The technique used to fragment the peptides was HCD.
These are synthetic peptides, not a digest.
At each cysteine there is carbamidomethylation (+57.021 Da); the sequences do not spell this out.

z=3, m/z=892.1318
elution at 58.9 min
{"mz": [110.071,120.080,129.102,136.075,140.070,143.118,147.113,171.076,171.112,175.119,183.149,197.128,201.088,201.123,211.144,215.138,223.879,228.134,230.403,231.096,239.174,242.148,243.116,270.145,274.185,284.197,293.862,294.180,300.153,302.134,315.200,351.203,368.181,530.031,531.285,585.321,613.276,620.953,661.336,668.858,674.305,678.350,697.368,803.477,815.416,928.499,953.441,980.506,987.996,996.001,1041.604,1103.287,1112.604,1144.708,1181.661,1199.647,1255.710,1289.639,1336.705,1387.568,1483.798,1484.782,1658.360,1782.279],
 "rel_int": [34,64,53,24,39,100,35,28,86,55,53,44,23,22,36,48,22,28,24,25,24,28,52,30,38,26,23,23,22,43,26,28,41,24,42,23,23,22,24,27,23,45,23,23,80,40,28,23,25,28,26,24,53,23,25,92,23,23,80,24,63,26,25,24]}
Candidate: AVITEAVCSFLFHSALLHFQEVR
Estimated probability: 0.99
Could also be: none
Calculated monoisotopic mass: 2673.3737 Da
Error: -0.1 ppm
Share of listed intensity explained: 53%
Precursor neutral mass: 2673.374 Da
Order not shown by the fragments: A1-V2, T4-A6, C8-L11, A15-L16, Q20-E21
Fragment assignments:
y1 175.12
y2 274.19
y4 531.29
y5 678.35
y6 815.42
y7 928.50
y9 1112.60
y10 1199.65
y11 1336.71
y11++ 668.86
y12 1483.80
y16++ 996.00
b2 171.11
b3 284.20
b6 585.32
y5-NH3 661.34
y10-H2O 1181.66
a2 143.12
internal-IT-H2O 197.13
internal-EA 201.09
internal-IT 215.14
internal-TE 231.10
internal-EAV 300.15
internal-TEA 302.13
imm(H) 110.07
imm(F) 120.08